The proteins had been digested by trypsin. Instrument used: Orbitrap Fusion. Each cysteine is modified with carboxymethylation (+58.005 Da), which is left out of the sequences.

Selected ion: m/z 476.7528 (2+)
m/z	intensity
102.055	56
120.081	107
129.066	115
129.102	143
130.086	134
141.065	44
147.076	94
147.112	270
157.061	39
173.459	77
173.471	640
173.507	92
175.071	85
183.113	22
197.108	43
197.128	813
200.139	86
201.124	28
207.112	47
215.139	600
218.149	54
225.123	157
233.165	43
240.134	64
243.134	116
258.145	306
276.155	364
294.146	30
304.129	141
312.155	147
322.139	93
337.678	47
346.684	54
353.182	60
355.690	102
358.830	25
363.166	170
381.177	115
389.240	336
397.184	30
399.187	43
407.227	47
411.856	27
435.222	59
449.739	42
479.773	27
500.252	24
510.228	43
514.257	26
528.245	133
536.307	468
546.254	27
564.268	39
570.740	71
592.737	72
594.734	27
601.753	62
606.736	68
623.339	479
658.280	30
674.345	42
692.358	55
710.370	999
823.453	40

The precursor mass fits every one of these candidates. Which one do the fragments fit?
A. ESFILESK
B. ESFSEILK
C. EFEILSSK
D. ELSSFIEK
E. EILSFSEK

D, which is ELSSFIEK. Matching the b and y ions to the spectrum gives 2 for A, 2 for B, 2 for C, 10 for D and 6 for E.

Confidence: secure
Assignments:
710.370: y6
215.139: a2
623.339: y5
536.307: y4
276.155: y2
389.240: y3
258.145: y2-H2O
147.112: y1
225.123: b2-H2O
312.155: b3-H2O
129.102: y1-H2O
304.129: internal-SSF-H2O
130.086: y1-NH3
243.134: b2
120.081: F immonium
355.690: y6^2+
147.076: internal-SS-CO
322.139: internal-SSF
175.071: internal-SS
435.222: internal-LSSF
102.055: a1
692.358: y6-H2O
346.684: y6-H2O^2+
399.187: b4-H2O
823.453: y7
564.268: b5
157.061: internal-SS-H2O
201.124: internal-LS
546.254: b5-H2O
183.113: internal-LS-H2O